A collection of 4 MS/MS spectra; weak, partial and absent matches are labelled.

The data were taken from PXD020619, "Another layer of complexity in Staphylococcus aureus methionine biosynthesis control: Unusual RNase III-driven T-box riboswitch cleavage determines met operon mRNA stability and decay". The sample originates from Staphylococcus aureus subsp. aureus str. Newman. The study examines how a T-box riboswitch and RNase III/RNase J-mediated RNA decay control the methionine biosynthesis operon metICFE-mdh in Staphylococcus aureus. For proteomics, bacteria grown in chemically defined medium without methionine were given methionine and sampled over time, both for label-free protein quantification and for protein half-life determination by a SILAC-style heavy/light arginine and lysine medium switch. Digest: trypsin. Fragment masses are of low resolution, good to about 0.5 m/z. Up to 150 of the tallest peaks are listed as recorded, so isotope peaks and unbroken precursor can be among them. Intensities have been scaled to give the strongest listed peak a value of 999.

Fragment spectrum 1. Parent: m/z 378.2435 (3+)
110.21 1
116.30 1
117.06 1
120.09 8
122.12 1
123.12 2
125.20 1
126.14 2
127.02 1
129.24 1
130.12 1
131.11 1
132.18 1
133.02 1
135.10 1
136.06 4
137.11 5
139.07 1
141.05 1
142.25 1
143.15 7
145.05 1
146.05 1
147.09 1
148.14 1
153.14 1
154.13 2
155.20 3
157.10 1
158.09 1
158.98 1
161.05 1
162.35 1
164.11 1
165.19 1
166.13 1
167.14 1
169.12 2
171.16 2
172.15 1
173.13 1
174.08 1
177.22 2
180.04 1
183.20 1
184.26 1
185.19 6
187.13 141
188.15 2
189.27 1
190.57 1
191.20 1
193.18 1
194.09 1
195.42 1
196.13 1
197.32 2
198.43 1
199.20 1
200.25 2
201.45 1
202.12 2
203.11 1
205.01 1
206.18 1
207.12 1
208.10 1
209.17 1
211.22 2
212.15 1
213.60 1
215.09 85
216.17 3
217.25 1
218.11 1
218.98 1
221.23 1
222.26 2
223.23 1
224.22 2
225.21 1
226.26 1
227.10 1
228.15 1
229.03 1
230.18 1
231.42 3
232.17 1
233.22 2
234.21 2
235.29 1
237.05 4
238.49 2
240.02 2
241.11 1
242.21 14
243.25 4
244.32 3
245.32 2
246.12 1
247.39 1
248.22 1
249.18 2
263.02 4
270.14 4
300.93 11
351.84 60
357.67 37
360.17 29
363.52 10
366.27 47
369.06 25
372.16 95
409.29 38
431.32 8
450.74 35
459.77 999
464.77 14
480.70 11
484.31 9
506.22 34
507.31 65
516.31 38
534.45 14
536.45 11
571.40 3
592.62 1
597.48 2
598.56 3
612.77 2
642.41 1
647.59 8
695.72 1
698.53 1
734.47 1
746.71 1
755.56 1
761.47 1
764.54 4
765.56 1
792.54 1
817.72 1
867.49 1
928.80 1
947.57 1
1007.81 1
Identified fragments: 409.29 -> y7^2+, 459.77 -> y8^2+, 215.09 -> b2, 357.67 -> b7^2+, 450.74 -> y8-H2O^2+, 507.31 -> y9-H2O^2+, 187.13 -> a2, 372.16 -> p-H2O^3+
Putative peptide: TLTAVLNVR[Label:13C(6)15N(4)]K[Label:13C(6)15N(2)] (confidence 80%)
Precursor neutral mass: 1131.709 Da

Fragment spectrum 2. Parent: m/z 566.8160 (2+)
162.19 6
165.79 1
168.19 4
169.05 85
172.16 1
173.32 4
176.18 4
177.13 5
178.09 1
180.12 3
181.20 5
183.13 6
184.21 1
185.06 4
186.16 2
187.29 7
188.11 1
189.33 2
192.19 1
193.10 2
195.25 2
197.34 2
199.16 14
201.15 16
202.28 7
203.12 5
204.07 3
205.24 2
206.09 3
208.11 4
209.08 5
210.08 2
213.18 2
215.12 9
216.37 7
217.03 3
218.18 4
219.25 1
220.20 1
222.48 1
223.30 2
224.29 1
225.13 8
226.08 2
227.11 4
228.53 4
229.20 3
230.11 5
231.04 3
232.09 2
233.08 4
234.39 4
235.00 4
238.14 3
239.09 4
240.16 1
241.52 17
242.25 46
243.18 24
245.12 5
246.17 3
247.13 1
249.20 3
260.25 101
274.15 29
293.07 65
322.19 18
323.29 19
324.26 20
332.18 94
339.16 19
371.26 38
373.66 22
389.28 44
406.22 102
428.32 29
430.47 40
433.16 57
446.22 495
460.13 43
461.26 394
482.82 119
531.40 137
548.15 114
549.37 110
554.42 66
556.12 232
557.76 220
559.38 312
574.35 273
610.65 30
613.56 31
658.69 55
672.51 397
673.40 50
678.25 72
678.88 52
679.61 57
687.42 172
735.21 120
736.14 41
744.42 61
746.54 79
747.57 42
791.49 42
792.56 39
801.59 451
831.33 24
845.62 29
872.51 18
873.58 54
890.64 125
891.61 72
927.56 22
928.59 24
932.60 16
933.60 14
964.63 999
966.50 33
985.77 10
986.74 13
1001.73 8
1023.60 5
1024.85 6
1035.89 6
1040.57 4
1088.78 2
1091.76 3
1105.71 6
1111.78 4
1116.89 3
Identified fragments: 260.25 -> y2, 389.28 -> y3, 446.22 -> y4, 559.38 -> y5, 672.51 -> y6, 801.59 -> y7, 964.63 -> y8, 482.82 -> y8^2+, 169.05 -> b2, 332.18 -> b3, 461.26 -> b4, 574.35 -> b5, 687.42 -> b6, 744.42 -> b7, 873.58 -> b8, 242.25 -> y2-H2O, 371.26 -> y3-H2O, 428.32 -> y4-H2O, 433.16 -> a4, 557.76 -> p-H2O^2+, 673.40 -> y6 isotope
Putative peptide: [Delta:H(2)C(2)]-AAYELIGELK (confidence 80%)
Precursor neutral mass: 1131.617 Da

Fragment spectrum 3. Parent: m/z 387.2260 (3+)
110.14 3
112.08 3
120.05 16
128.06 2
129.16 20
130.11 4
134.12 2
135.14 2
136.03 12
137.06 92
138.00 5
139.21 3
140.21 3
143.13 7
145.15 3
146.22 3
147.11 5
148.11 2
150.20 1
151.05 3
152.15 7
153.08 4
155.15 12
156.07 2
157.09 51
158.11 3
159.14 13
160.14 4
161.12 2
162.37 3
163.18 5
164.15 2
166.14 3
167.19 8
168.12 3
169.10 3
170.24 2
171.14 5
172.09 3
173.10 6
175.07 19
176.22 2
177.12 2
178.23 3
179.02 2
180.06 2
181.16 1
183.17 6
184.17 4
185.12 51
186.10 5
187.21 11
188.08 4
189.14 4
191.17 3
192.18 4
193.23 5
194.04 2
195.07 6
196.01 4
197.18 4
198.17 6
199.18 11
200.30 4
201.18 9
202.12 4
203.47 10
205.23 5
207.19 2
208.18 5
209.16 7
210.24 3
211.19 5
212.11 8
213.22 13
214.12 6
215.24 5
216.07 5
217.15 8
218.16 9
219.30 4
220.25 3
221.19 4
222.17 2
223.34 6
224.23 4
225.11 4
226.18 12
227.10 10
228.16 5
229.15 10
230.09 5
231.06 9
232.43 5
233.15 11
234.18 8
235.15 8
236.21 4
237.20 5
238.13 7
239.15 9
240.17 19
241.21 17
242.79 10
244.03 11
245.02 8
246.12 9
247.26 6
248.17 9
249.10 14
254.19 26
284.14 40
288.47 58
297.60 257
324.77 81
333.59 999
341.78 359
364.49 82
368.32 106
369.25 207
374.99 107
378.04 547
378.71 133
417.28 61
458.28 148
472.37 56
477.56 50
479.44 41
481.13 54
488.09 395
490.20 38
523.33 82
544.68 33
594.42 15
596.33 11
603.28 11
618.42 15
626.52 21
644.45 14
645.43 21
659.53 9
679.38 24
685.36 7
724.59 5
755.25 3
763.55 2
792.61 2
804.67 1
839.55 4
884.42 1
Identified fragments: 368.32 -> y3, 481.13 -> y4, 488.09 -> y8^2+, 544.68 -> y9^2+, 185.12 -> b2, 679.38 -> b6, 137.06 -> y1-H2O, 479.44 -> y8-H2O^2+, 417.28 -> b4-H2O, 157.09 -> a2
Putative peptide: AIK[Label:13C(6)15N(2)]NEDIVNK[Label:13C(6)15N(2)] (confidence 60%)
Precursor neutral mass: 1158.656 Da

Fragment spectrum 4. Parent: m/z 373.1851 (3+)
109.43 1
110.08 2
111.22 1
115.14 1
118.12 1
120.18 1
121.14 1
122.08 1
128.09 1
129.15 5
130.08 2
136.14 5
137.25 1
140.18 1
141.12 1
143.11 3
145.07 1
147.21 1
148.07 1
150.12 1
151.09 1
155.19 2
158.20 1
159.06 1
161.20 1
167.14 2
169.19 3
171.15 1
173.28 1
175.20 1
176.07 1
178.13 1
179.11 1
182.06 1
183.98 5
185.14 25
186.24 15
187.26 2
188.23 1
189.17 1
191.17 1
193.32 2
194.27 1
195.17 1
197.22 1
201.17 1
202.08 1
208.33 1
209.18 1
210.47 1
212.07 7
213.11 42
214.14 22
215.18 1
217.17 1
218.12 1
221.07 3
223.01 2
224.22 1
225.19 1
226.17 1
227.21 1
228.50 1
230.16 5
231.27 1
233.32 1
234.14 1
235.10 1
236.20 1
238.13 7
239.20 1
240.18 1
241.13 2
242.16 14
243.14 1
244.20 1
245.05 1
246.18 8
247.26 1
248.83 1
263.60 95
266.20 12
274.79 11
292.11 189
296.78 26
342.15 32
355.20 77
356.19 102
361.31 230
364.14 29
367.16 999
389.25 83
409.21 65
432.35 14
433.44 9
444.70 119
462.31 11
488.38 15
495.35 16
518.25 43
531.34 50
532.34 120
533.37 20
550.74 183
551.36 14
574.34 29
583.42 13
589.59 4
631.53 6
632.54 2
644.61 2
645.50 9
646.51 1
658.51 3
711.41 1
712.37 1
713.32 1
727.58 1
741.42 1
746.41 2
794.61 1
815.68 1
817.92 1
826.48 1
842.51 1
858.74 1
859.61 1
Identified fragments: 185.14 -> y1, 389.25 -> y3, 263.60 -> y4^2+, 292.11 -> y5^2+, 409.21 -> y7^2+, 444.70 -> y8^2+, 213.11 -> b2-NH3, 355.20 -> b4-NH3, 518.25 -> b5-NH3, 574.34 -> b6-H2O, 356.19 -> b7-H2O^2+, 367.16 -> p-H2O^3+
Putative peptide: QTAAYGHFGR[Label:13C(6)15N(4)] (confidence 99%)
Mods: a heavy SILAC label on R10
Share of listed intensity explained: 65%
Precursor neutral mass: 1116.533 Da